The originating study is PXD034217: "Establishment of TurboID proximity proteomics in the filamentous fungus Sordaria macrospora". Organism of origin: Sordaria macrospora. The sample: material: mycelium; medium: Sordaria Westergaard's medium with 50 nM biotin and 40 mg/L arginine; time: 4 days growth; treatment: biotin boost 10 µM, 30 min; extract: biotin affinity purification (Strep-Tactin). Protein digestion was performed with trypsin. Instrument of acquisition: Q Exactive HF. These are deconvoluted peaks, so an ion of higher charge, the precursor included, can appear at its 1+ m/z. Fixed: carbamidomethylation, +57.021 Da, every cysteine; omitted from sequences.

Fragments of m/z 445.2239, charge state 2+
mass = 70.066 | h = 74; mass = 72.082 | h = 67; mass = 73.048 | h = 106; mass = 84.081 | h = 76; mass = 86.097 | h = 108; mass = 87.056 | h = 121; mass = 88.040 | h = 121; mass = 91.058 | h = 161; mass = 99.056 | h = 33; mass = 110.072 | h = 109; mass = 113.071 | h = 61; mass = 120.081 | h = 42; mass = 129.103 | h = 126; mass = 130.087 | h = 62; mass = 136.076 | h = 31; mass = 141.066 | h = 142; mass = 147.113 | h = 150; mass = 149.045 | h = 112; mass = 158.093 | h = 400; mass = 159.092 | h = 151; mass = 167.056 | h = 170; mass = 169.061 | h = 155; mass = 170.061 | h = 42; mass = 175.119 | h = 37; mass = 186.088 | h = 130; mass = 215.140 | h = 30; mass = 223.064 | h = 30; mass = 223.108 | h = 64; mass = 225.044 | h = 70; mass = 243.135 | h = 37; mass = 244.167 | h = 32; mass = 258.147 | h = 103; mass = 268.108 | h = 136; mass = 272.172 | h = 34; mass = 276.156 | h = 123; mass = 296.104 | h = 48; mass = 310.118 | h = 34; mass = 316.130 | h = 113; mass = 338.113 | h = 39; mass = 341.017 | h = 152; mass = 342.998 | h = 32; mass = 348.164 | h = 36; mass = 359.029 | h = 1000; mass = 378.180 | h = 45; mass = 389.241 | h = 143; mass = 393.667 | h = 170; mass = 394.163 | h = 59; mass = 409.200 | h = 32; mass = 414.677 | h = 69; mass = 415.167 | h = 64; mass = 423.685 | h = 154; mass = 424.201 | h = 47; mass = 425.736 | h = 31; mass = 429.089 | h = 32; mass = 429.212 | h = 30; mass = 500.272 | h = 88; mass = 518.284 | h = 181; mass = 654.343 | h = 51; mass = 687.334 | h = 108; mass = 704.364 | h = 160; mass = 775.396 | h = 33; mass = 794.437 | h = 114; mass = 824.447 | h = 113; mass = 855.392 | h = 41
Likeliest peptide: NAWEIEK 99%
Mods: none
Molecular formula: C40H60N10O13
Theoretical neutral mass: 888.4341 Da
Organism: Sordaria macrospora
Neutral mass: 888.433 Da
Identified fragments:
84.081	immonium K-NH3
86.097	immonium L/I
87.056	a(1)
129.103	y(1)-H2O
130.087	y(1)-NH3
147.113	y(1)
158.093	a(2)
159.092	immonium W
169.061	b(2)-NH3
186.088	b(2)
258.147	y(2)-H2O
276.156	y(2)
389.241	y(3)
429.212	internal-WEI
500.272	y(4)-H2O
518.284	y(4)
687.334	y(5)-NH3
704.364	y(5)
775.396	y(6)